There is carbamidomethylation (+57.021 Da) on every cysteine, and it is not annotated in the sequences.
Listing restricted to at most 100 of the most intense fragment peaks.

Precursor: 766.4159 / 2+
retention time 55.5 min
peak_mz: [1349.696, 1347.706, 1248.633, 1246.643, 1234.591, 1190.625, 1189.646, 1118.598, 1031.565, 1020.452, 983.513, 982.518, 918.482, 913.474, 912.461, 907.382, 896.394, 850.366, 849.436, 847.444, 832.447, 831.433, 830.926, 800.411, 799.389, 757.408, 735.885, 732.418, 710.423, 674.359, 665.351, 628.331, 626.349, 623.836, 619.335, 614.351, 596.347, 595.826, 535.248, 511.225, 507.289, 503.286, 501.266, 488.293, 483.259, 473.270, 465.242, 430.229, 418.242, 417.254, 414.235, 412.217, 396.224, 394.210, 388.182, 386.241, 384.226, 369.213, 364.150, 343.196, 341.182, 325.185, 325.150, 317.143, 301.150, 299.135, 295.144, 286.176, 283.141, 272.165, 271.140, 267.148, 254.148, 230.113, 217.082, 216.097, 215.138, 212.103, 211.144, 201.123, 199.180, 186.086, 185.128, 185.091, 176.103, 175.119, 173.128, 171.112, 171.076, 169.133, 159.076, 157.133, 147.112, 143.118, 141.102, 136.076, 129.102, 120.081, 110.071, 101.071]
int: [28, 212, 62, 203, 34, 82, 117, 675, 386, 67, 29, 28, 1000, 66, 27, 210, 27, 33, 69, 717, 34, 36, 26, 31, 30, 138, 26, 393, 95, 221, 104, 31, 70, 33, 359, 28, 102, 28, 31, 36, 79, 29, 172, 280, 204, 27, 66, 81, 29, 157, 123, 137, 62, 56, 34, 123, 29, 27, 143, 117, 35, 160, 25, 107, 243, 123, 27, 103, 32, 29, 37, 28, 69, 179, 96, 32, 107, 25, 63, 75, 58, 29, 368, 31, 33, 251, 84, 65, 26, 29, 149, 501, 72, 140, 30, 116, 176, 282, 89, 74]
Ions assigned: 417.254 is y3, 488.293 is y4, 619.335 is y5, 732.418 is y6, 847.444 is y7, 918.482 is y8, 1031.565 is y9, 1118.598 is y10, 1189.646 is y11, 1246.643 is y12, 623.836 is y12^2, 1347.706 is y13, 674.359 is y13^2, 185.128 is b2, 286.176 is b3, 343.196 is b4, 414.235 is b5, 501.266 is b6, 614.351 is b7, 800.411 is b9, 665.351 is y13-18^2, 325.185 is b4-18, 396.224 is b5-18, 483.259 is b6-18, 596.347 is b7-18, 157.133 is a2, 386.241 is a5, 473.270 is a6, 757.408 is precursor-18^2, 159.076 is TG internal, 173.128 is SL-28 internal, 201.123 is SL internal, 212.103 is TGA-18 internal, 215.138 is IT internal, 216.097 is GAS internal, 230.113 is TGA internal, 317.143 is TGAS internal
Top candidate: AITGASLADIMAKRN, probability 99%
Modifications: none | Molecular formula: C64H114N20O21S | Intensity explained: 65% | Taxon: Homo sapiens | Observed mass: 1530.817 Da | Residues the ladder does not order: A1-I2, K13-N15

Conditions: Sample organism: Homo sapiens. Conditions of this sample: extract: K-GG peptide immunoprecipitation; dose: 10 mg protein input. The data were collected using HCD fragmentation.